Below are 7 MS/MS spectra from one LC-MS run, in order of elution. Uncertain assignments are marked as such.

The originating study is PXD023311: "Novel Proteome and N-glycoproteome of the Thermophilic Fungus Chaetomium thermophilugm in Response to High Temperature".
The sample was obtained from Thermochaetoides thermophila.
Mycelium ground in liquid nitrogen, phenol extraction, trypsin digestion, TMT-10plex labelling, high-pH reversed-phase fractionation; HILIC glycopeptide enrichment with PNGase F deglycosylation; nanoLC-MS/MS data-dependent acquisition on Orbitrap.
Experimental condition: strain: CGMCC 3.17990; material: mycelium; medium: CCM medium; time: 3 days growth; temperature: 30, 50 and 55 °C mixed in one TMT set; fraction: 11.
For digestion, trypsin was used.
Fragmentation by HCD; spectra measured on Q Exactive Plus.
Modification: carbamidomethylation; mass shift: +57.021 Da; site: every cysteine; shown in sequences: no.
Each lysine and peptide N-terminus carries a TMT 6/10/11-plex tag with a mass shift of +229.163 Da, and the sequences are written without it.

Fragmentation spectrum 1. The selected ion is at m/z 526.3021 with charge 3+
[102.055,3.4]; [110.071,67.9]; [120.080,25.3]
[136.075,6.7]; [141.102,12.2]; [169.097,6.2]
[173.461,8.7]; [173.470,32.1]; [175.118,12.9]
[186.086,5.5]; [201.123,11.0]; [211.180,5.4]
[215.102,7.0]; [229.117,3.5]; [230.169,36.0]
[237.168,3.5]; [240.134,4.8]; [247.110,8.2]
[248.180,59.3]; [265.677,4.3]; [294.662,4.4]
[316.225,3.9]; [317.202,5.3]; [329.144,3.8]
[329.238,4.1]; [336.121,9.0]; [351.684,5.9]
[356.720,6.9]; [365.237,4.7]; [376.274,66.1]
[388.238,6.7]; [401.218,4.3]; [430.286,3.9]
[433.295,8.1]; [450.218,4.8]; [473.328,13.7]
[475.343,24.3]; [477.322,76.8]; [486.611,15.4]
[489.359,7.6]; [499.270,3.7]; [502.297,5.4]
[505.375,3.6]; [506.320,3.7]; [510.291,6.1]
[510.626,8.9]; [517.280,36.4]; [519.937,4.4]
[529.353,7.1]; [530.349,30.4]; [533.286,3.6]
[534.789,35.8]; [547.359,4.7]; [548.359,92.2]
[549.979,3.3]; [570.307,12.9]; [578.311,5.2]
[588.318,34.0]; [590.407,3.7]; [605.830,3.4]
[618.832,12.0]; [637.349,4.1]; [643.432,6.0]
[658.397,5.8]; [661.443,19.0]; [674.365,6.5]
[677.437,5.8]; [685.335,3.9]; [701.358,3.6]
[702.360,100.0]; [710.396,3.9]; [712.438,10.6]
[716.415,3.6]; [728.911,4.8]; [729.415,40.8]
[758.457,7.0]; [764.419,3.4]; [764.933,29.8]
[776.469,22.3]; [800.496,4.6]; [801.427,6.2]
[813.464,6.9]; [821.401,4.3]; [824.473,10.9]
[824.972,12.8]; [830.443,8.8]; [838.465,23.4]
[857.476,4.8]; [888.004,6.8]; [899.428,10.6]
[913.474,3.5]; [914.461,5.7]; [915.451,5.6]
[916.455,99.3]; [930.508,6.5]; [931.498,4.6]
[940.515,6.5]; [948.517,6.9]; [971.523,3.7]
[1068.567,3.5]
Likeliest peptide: SAEANVDIATK
Posterior probability: 99%
Modified residues: only the fixed ones
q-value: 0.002
Source protein: UDP-N-acetylglucosamine diphosphorylase (CTHT_0058610, G0SCW5)
Cleavage: one end was not made by the enzyme
Fragment assignments: {"102.055": "imm(E)", "186.086": "internal AN", "201.123": "internal DI-CO", "215.102": "internal VD", "229.117": "internal DI", "230.169": "tag ion", "265.677": "y3-H2O++", "317.202": "b1", "329.144": "internal NVD", "376.274": "y1", "388.238": "b2", "477.322": "y2", "499.270": "b3-H2O", "517.280": "b3", "530.349": "y3-H2O", "548.359": "y3", "570.307": "b4-H2O", "588.318": "b4", "643.432": "y4-H2O", "661.443": "y4", "674.365": "a5", "685.335": "b5-NH3", "702.360": "b5", "758.457": "y5-H2O", "776.469": "y5", "801.427": "b6", "899.428": "b7-NH3", "916.455": "b7"}

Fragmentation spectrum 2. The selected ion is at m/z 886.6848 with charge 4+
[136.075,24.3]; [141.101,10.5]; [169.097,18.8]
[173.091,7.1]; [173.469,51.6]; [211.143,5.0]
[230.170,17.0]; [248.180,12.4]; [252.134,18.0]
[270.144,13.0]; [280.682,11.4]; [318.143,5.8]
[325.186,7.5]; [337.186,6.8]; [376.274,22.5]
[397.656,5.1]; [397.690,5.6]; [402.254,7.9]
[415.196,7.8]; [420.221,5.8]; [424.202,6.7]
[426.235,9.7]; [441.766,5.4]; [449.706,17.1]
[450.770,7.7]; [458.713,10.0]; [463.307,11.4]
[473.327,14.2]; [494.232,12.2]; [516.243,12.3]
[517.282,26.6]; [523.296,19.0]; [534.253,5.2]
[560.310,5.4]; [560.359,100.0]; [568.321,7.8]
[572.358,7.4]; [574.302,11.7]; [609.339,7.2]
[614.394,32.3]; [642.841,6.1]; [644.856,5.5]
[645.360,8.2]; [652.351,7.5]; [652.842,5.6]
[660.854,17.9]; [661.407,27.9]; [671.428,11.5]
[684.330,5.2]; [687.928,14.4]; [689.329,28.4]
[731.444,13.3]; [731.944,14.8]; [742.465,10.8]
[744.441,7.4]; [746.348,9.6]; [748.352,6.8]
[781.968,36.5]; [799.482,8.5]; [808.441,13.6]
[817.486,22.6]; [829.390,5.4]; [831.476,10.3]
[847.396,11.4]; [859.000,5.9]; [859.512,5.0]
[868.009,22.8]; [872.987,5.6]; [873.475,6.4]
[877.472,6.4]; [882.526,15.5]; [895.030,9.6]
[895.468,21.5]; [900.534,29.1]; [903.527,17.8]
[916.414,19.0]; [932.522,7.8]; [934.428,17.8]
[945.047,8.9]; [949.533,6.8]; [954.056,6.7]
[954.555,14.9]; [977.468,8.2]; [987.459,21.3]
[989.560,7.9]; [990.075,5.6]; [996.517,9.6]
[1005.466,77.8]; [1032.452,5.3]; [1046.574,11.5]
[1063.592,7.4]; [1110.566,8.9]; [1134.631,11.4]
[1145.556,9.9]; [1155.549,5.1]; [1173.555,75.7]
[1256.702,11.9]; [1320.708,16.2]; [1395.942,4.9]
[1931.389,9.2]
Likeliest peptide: TAN[Deamidated]GNGTSAPAPATYTVDSNTPLNTSM[Oxidation]TPSK at M+2
Posterior probability: 90%
Modified residues: deamidation on N3 and oxidation on M27
Source protein: Arginase (CTHT_0049080, G0SB67)
Fragment assignments: {"136.075": "imm(Y)", "230.170": "tag ion", "252.134": "internal PAT-H2O", "270.144": "internal PAT", "280.682": "y3++", "325.186": "internal PLN", "337.186": "internal APAP", "376.274": "y1", "402.254": "b2", "426.235": "internal NTPL", "463.307": "y2", "517.282": "b3", "534.253": "internal PATYT", "560.359": "y3", "574.302": "b4", "660.854": "y10++", "661.407": "y4", "744.441": "y5-CH4SO", "808.441": "y5", "829.390": "b7-NH3", "831.476": "y6-CH4SO", "895.468": "y6", "916.414": "b8-NH3", "932.522": "y7-CH4SO", "987.459": "b9-NH3", "996.517": "y7", "1110.566": "y8", "1155.549": "b11-NH3", "1256.702": "y10-CH4SO", "1320.708": "y10"}

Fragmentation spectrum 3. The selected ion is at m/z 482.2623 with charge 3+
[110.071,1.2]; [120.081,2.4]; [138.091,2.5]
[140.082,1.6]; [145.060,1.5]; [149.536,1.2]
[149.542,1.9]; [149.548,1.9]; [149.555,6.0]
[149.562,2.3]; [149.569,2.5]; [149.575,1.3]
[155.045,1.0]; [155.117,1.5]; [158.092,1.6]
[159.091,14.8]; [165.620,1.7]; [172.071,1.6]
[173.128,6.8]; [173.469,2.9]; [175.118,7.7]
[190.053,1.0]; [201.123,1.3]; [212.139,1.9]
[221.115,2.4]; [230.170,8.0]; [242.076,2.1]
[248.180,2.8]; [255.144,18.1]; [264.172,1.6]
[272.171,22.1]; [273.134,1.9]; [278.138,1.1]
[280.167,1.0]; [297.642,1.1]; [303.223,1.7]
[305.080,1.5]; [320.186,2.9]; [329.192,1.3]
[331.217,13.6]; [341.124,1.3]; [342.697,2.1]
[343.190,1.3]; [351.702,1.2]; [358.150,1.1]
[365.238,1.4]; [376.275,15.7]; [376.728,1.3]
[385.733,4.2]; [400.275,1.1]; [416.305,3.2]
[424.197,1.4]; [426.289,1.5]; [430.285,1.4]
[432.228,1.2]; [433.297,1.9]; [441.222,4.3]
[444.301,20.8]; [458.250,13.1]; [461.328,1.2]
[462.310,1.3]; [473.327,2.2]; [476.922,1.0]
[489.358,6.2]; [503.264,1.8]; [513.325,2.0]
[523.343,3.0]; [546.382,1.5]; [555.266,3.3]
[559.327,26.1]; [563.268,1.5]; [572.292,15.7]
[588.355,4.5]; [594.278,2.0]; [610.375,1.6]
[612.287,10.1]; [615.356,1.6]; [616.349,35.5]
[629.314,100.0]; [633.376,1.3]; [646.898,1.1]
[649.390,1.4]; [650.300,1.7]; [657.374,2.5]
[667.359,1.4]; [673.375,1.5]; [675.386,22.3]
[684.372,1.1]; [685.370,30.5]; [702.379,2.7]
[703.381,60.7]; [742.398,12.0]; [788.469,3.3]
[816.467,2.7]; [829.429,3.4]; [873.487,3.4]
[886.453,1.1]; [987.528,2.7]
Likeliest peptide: TLN[Deamidated]GSIGNWPR
Posterior probability: 99%
Modified residues: deamidation on N3
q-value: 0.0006
Source protein: Methyltransferase-like protein (CTHT_0058360, G0SCT5)
Fragment assignments: {"145.060": "internal GS", "158.092": "y1-NH3", "159.091": "imm(W)", "172.071": "internal GN", "173.128": "internal SI-CO", "175.118": "y1", "201.123": "internal SI", "221.115": "y3-NH3++", "230.170": "tag ion", "255.144": "y2-NH3", "272.171": "y2", "278.138": "y4-NH3++", "303.223": "a1", "331.217": "b1", "358.150": "internal GNW", "416.305": "a2", "426.289": "b2-H2O", "441.222": "y3-NH3", "444.301": "b2", "458.250": "y3", "555.266": "y4-NH3", "559.327": "b3", "572.292": "y4", "588.355": "a4", "612.287": "y5-NH3", "616.349": "b4", "629.314": "y5", "675.386": "a5", "685.370": "b5-H2O", "703.381": "b5", "742.398": "y6", "788.469": "a6", "816.467": "b6", "829.429": "y7", "873.487": "b7", "886.453": "y8", "987.528": "b8"}

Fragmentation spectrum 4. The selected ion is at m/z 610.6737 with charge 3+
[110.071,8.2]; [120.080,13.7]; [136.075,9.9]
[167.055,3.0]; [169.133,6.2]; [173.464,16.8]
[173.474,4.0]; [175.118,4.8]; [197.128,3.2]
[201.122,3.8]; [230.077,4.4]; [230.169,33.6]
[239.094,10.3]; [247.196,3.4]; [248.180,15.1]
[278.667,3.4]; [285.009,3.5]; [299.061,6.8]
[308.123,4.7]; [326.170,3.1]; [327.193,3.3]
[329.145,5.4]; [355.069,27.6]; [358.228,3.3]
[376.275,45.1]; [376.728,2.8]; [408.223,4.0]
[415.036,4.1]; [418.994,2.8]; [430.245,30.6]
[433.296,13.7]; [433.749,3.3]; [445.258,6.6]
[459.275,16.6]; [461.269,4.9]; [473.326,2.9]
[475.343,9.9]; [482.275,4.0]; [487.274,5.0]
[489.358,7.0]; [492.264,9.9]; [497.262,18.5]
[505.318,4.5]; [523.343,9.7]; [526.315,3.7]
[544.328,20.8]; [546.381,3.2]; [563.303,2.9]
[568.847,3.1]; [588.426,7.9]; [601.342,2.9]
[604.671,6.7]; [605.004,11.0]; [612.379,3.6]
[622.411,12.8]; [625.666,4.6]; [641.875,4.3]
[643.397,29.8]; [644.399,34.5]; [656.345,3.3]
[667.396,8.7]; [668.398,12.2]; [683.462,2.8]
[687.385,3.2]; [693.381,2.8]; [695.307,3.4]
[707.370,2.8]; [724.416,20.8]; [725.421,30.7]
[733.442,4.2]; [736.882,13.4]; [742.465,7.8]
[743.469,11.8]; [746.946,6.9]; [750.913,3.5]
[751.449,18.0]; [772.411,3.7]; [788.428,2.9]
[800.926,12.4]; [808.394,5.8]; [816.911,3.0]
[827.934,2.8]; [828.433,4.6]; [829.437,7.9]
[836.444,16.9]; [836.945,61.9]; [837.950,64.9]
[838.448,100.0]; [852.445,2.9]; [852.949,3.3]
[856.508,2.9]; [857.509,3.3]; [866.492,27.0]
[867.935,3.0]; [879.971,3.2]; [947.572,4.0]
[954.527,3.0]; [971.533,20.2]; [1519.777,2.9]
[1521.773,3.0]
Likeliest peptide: none found

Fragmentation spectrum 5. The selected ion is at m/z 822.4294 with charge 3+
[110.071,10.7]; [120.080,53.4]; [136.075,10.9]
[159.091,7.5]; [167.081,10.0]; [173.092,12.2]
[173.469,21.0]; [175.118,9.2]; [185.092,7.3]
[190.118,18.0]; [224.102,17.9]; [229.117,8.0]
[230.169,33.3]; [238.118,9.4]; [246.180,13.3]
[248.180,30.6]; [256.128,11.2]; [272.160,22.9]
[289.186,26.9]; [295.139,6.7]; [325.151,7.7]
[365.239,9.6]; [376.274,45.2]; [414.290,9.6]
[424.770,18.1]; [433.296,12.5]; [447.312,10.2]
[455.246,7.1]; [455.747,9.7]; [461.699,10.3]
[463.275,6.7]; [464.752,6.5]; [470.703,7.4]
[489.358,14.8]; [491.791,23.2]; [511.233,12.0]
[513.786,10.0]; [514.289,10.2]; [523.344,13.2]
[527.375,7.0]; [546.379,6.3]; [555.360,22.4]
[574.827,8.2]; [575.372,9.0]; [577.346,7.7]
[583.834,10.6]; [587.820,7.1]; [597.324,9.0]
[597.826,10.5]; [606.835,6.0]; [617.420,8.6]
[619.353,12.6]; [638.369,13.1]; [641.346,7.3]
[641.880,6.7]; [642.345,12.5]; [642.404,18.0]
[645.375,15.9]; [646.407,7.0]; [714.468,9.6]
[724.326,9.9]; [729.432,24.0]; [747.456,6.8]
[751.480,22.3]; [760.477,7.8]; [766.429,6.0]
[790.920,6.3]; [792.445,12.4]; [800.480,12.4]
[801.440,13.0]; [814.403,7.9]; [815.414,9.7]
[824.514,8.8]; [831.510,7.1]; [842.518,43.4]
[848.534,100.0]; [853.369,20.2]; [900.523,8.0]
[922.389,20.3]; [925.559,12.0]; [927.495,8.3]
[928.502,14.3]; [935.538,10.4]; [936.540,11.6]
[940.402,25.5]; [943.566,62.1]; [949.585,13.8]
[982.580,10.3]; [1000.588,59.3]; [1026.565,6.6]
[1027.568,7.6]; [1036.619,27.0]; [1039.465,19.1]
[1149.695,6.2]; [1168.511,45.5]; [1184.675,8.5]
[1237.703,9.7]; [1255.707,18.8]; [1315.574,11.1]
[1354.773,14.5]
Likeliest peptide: YNGCESVEFLSTPPVPGLLR at M+1
Posterior probability: 99%
Modified residues: only the fixed ones
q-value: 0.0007
Source protein: L-arabinitol 4-dehydrogenase (CTHT_0058340, G0SCT3)
Fragment assignments: {"120.080": "imm(F)", "136.075": "imm(Y)", "175.118": "y1", "230.169": "tag ion", "365.239": "a1", "424.770": "y8++", "555.360": "y5", "724.326": "b4", "751.480": "y7", "831.510": "y8-NH3", "848.534": "y8", "853.369": "b5", "922.389": "b6-H2O", "940.402": "b6", "949.585": "y9", "1036.619": "y10", "1039.465": "b7", "1149.695": "y11", "1168.511": "b8", "1315.574": "b9"}

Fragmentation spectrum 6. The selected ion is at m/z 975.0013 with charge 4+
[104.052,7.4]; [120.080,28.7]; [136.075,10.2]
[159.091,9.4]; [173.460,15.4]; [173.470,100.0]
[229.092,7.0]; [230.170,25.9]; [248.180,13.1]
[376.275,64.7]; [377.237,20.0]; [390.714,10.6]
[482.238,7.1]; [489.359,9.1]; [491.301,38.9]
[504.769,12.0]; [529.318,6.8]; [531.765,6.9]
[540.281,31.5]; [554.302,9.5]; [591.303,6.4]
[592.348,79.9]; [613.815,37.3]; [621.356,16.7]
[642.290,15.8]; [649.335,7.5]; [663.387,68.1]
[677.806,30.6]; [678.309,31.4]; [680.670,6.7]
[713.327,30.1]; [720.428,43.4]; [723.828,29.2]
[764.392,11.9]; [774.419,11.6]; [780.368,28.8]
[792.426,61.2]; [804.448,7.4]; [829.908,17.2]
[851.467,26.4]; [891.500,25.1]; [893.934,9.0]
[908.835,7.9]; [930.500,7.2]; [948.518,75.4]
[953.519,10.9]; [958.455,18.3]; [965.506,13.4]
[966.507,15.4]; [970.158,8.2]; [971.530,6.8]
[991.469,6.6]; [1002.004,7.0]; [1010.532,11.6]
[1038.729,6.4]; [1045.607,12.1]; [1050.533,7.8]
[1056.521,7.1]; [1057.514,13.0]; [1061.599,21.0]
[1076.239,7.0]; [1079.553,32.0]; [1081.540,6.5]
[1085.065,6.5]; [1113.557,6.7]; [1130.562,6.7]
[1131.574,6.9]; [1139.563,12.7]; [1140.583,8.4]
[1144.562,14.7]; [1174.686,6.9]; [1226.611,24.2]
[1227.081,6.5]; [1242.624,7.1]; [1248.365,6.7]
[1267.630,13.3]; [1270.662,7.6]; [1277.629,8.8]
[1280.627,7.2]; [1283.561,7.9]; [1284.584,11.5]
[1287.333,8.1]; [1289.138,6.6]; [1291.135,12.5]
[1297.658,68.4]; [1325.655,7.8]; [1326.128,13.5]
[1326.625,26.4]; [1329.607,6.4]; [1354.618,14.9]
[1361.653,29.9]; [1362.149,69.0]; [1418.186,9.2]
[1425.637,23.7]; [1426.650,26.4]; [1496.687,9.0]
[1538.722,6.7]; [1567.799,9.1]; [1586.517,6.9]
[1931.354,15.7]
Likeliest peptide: FPFVMNNFAPPDMVGHTGVYEAAILGVEATDK at M+1
Posterior probability: 99%
Modified residues: only the fixed ones
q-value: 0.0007
Source protein: 2,3-bisphosphoglycerate-independent phosphoglycerate mutase (CTHT_0016420, G0S293)
Fragment assignments: {"104.052": "imm(M)", "120.080": "imm(F)", "136.075": "imm(Y)", "229.092": "internal NN", "230.170": "tag ion", "376.275": "y1", "377.237": "b1", "491.301": "y2", "592.348": "y3", "621.356": "b3", "663.387": "y4", "720.428": "b4", "774.419": "y5-H2O", "792.426": "y5", "851.467": "b5", "891.500": "y6", "930.500": "y7-H2O", "948.518": "y7", "965.506": "b6", "966.507": "b6 iso1", "1057.514": "b17-H2O++", "1061.599": "y8", "1079.553": "b7", "1144.562": "b19++", "1174.686": "y9", "1226.611": "b8", "1242.624": "y22-H2O++", "1280.627": "b9-NH3", "1297.658": "b9", "1326.128": "b22++", "1326.625": "b22++ iso1", "1361.653": "b23++", "1362.149": "b23++ iso1", "1418.186": "b24++"}

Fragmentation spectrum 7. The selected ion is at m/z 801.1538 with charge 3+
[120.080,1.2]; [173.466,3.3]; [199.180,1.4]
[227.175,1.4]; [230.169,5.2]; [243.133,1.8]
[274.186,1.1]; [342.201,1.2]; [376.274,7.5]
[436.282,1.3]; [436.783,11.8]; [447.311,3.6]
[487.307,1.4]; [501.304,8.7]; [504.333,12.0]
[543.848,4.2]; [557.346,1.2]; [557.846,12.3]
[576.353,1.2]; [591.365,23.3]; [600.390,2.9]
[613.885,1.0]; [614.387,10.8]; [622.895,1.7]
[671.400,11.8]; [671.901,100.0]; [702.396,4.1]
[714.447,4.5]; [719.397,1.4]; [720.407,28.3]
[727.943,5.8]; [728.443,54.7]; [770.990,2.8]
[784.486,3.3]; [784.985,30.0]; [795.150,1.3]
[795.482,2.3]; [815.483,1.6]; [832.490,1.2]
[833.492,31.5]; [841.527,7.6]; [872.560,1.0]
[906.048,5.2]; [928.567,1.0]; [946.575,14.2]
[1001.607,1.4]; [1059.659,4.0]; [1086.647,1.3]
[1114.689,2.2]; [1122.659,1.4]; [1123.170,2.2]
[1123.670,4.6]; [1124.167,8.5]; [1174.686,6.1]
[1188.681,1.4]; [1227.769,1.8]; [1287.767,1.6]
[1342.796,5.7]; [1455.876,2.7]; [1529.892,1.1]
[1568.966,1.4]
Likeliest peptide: GKLN[Deamidated]ELIDIIIESGAK
Posterior probability: 95%
Modified residues: deamidation on N4
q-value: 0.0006
Source protein: 2-nitropropane dioxygenase-like protein (CTHT_0038630, G0S8M6)
Fragment assignments: {"199.180": "internal LI-CO", "227.175": "internal LI", "230.169": "tag ion", "243.133": "internal EL", "342.201": "internal LID", "376.274": "y1", "436.783": "b4++", "447.311": "y2", "487.307": "y3-NH3", "501.304": "b5++", "504.333": "y3", "557.846": "b6++", "591.365": "y4", "614.387": "b7++", "671.901": "b8++", "702.396": "y5-H2O", "720.407": "y5", "728.443": "b9++", "784.985": "b10++", "795.150": "precursor-H2O+++", "795.482": "precursor-NH3+++", "815.483": "y6-H2O", "833.492": "y6", "841.527": "b11++", "872.560": "b4", "906.048": "b12++", "928.567": "y7-H2O", "946.575": "y7", "1001.607": "b5", "1059.659": "y8", "1114.689": "b6", "1174.686": "y9", "1227.769": "b7", "1287.767": "y10", "1342.796": "b8", "1455.876": "b9", "1529.892": "y12", "1568.966": "b10"}